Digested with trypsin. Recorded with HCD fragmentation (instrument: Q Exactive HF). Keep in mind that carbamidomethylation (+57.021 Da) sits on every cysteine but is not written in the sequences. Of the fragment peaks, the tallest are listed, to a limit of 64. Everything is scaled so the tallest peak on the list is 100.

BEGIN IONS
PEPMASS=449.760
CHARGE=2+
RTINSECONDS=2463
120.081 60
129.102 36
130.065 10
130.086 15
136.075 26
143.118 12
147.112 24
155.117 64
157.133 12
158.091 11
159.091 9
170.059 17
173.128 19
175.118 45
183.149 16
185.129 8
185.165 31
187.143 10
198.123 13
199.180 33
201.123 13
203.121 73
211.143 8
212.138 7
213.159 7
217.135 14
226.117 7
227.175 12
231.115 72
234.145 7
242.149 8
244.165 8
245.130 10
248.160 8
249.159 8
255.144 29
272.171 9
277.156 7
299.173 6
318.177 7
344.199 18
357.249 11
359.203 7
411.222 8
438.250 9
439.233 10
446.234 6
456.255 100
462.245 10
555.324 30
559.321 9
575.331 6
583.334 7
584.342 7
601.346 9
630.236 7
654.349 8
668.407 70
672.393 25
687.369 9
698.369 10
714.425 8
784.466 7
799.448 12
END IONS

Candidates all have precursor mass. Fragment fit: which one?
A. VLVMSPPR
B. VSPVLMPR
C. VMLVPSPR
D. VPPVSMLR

It is C, VMLVPSPR.

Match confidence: 99%
Assigned peaks: 175.118 y1, 272.171 y2, 359.203 y3, 456.255 y4, 555.324 y5, 668.407 y6, 799.448 y7, 231.115 b2, 344.199 b3, 158.091 y1-NH3, 255.144 y2-NH3, 439.233 y4-NH3, 203.121 a2, 185.165 internal-LV-CO, 213.159 internal-LV, 217.135 internal-ML-CO, 245.130 internal-ML